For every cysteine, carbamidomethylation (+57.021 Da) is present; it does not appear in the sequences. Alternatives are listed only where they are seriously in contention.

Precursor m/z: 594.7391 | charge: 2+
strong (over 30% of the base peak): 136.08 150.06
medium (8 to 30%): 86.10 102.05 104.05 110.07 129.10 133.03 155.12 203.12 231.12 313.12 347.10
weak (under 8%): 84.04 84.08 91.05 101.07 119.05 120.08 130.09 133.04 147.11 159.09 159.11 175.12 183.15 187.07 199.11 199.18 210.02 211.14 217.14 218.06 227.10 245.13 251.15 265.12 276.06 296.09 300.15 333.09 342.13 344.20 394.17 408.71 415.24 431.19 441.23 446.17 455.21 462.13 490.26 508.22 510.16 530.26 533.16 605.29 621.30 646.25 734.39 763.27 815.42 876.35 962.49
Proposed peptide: VMIADCGEYM
Est. probability: 99%
Alternatives: none found
Modifications: only the fixed ones
Molecular formula: C49H77N11O17S3
Calculated mass: 1187.4661 Da
Precursor mass error: -2.1 ppm
Intensity explained: 69%
Bonds covered: 6 of 9
From protein: Peptidyl-prolyl cis-trans isomerase E (Ppie, Q9QZH3)
Species: Mus musculus
Assigned peaks: 84.04 [immonium E-H2O], 86.10 [immonium L/I], 102.05 [immonium E], 104.05 [immonium M], 133.04 [immonium C(cam)], 136.08 [immonium Y], 150.06 [y1], 187.07 [int AD], 203.12 [a2], 217.14 [int MI-CO], 218.06 [int CG], 231.12 [b2], 245.13 [int MI], 276.06 [int DC], 300.15 [int IAD], 313.12 [y2], 333.09 [int DCG], 344.20 [b3], 347.10 [int ADC], 415.24 [b4], 431.19 [int MIAD], 462.13 [int DCGE], 510.16 [int CGEY], 530.26 [b5], 876.35 [b8]

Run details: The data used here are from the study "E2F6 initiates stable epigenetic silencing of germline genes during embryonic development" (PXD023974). Derived from Mus musculus. Conditions of this sample: strain: E14TG2a embryonic stem cells; material: nuclear extract; genotype: control (no tagged E2F6); treatment: anti-HA immunoprecipitation. Instrument of acquisition: Q Exactive Plus.